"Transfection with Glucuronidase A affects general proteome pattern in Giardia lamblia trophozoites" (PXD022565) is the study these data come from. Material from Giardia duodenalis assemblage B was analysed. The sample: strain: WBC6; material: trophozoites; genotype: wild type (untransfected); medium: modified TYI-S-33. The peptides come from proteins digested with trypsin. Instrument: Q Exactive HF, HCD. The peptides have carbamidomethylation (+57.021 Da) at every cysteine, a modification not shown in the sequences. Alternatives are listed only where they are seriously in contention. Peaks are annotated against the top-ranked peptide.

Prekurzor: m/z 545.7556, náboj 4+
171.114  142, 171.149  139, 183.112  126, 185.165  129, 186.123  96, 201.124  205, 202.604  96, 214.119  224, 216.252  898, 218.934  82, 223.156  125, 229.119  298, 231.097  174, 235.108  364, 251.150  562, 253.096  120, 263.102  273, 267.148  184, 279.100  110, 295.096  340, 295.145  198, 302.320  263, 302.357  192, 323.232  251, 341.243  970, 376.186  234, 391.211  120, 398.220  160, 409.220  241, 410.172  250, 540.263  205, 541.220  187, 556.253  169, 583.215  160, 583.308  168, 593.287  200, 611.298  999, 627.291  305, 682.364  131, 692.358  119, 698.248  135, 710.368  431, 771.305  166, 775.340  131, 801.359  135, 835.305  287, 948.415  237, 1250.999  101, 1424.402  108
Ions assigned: 295.096 -> y2; 583.215 -> y4; 698.248 -> y5; 835.305 -> y6; 251.150 -> b2; 409.220 -> b4; 540.263 -> b5; 611.298 -> b6; 710.368 -> b7; 231.097 -> y2-64; 771.305 -> y6-64; 391.211 -> b4-18; 593.287 -> b6-18; 692.358 -> b7-18; 223.156 -> a2; 376.186 -> internal-LDF; 398.220 -> internal-FLH; 410.172 -> internal-DFF; 541.220 -> internal-HDCK
Rank 1: LHSAMAVLDFFLHDCKM(ox)E - 99%
Mods: oxidation on M17 | Monoisotopic mass: 2178.9901 Da | Source protein: ornithine carbamoyltransferase (QR46_4600, A0A132NMX2) | Position in protein: 328-345 | Measured neutral mass: 2178.993 Da | Order taken from the database: L1-H2, S3-A4, L8-L12, C15-K16, M17-E18